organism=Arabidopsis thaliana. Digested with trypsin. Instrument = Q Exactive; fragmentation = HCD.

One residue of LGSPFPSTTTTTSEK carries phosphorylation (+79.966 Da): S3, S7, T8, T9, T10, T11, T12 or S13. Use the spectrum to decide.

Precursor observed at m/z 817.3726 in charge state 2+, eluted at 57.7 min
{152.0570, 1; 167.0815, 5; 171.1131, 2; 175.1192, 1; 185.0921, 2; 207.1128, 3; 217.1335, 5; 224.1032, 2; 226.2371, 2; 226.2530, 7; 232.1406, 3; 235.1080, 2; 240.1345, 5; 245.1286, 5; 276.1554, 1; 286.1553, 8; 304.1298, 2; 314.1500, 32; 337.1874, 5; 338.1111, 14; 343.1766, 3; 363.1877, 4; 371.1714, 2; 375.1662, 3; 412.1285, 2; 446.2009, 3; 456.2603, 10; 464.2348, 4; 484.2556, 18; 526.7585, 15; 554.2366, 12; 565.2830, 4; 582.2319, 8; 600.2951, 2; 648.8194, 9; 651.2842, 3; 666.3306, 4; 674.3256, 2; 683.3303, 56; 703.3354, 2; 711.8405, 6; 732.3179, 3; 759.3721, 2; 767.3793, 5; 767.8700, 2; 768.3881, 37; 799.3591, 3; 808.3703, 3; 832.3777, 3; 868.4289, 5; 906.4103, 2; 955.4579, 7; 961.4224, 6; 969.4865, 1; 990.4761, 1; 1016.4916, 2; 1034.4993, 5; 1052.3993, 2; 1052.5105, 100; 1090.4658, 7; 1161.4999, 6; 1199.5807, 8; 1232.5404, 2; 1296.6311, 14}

LGS[Phospho]PFPSTTTTTSEK, modified at S3. Judged by b3 at 338.1111, y10++ at 526.7585 and y10 at 1052.5105, the fit is to S3 and not to S7. b3 at 338.1111, y10++ at 526.7585 and y10 at 1052.5105: consistent with S3, not with T8. The assignment to S3 agrees with b3 at 338.1111, y10++ at 526.7585 and y10 at 1052.5105, while the assignment to T9 does not.

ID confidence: confident
Peak identities:
y2 276.1554
y3 363.1877
y4 464.2348
y5 565.2830
y6 666.3306
y7 767.3793
y8 868.4289
y9 955.4579
y10 1052.5105
y10++ 526.7585
y11 1199.5807
y11++ 600.2951
y12 1296.6311
y12++ 648.8194
y13++ 732.3179
b2 171.1131
b3 338.1111
b5 582.2319
y10-H2O 1034.4993
y13-H3PO4++ 683.3303
y14-H3PO4++ 711.8405
b3-H3PO4 240.1345
b4-H3PO4 337.1874
b5-H3PO4 484.2556
a5 554.2366
prec-H3PO4++ 768.3881
prec-H2O++ 808.3703
internal-PS-H2O 167.0815
internal-PS 185.0921
internal-PF-CO 217.1335
internal-PF 245.1286
internal-S[Phospho]PF 412.1285